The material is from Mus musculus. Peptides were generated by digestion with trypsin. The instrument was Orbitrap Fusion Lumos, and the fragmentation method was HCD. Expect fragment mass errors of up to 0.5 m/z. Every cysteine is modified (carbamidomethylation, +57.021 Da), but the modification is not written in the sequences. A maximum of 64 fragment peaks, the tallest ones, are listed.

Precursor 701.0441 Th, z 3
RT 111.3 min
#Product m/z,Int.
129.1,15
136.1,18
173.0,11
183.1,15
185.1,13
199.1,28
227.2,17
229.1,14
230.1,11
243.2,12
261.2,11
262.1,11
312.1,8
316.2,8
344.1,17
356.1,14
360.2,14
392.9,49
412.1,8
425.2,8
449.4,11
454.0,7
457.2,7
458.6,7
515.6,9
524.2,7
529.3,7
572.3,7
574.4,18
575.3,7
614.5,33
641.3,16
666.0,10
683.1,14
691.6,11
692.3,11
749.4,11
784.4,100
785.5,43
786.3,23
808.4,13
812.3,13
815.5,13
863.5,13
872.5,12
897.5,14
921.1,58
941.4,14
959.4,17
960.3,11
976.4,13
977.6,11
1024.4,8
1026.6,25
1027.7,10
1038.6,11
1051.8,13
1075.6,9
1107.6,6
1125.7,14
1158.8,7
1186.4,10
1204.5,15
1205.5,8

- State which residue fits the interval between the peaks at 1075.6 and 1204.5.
  The two peaks differ by 128.9; this matches glutamate (E), residue mass 129.0.

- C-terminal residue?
  K = lysine.

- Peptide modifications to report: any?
  No, none.

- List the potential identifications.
  DGGNPSLSTFVELPITIVNK, almost certain, 99%

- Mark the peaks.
  129.1 [y(1)-18] | 173.0 [b(2)] | 243.2 [y(2)-18] | 261.2 [y(2)] | 316.2 [a(4)] | 344.1 [b(4)] | 360.2 [y(3)] | 392.9 [y(7)^2] | 449.4 [y(8)^2] | 529.3 [b(11)-18^2] | 574.4 [y(5)] | 575.3 [y(5) M+1] | 641.3 [b(7)] | 784.4 [y(7)] | 785.5 [y(7) M+1] | 812.3 [b(9)-17] | 897.5 [y(8)] | 921.1 [b(18)^2] | 959.4 [b(10)-17] | 960.3 [b(10)-17 M+1] | 976.4 [b(10)] | 1026.6 [y(9)] | 1027.7 [y(9) M+1] | 1075.6 [b(11)] | 1107.6 [y(10)-18] | 1125.7 [y(10)] | 1204.5 [b(12)] | 1205.5 [b(12) M+1]

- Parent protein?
  Protocadherin Fat 3 (Fat3, Q8BNA6), residues 2161 to 2180.

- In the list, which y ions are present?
  y2, y3, y5, y7, y8, y9 and y10.

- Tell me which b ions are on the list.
  b2, b4, b7, b10, b11, b12 and b18.

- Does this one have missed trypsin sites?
  No.